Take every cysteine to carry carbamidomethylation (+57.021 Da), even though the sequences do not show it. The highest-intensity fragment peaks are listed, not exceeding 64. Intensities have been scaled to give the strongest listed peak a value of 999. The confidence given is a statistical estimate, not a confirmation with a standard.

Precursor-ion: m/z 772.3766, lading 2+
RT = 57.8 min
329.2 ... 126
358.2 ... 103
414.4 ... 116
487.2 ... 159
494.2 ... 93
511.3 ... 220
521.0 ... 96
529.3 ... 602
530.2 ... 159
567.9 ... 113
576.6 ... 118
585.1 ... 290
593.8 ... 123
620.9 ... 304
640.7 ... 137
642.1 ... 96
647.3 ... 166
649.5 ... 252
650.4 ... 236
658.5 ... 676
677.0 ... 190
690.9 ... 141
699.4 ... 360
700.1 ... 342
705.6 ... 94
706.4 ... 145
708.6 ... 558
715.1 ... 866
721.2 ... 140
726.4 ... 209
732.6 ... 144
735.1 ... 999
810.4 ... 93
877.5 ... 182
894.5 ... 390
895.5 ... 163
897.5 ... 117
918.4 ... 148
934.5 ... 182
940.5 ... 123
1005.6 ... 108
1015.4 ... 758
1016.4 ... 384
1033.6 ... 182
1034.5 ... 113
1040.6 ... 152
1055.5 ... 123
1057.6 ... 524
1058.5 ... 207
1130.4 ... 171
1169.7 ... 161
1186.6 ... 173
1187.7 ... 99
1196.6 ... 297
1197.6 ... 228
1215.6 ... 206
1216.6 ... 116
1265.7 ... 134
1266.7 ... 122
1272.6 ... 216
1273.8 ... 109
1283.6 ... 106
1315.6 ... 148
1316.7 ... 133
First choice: DIEEYKRVYSNQ
Estimated probability: 99%
Also possible: none
PTMs: none | Molecular formula: C67H102N18O24 | Share of listed intensity explained: 45% | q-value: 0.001 | Neutral mass: 1542.739 Da | Order not fixed by the main ion series: K6-R7
Ions assigned: 358.2 -> b(3); 487.2 -> b(4); 511.3 -> y(4); 529.3 -> y(8)^2+; 658.5 -> y(10)^2+; 699.4 -> b(11)^2+; 715.1 -> y(11)^2+; 877.5 -> y(7)-NH3; 894.5 -> y(7); 895.5 -> y(7) M+1; 934.5 -> b(7); 1005.6 -> a(8); 1033.6 -> b(8); 1034.5 -> b(8) M+1; 1040.6 -> y(8)-NH3; 1057.6 -> y(8); 1058.5 -> y(8) M+1; 1186.6 -> y(9); 1187.7 -> y(9) M+1; 1196.6 -> b(9); 1197.6 -> b(9) M+1; 1265.7 -> b(10)-H2O; 1266.7 -> b(10)-H2O M+1; 1283.6 -> b(10); 1315.6 -> y(10); 1316.7 -> y(10) M+1

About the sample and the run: The biological source of the sample is Schizosaccharomyces pombe OY26. Experimental condition: strain: oy26; material: whole cell lysate; extract: in-gel digest with AspN. Digestion enzyme: Asp-N. Setup: LTQ Orbitrap Elite, CID. Fragments were measured at unit resolution, so match them within 0.5 m/z.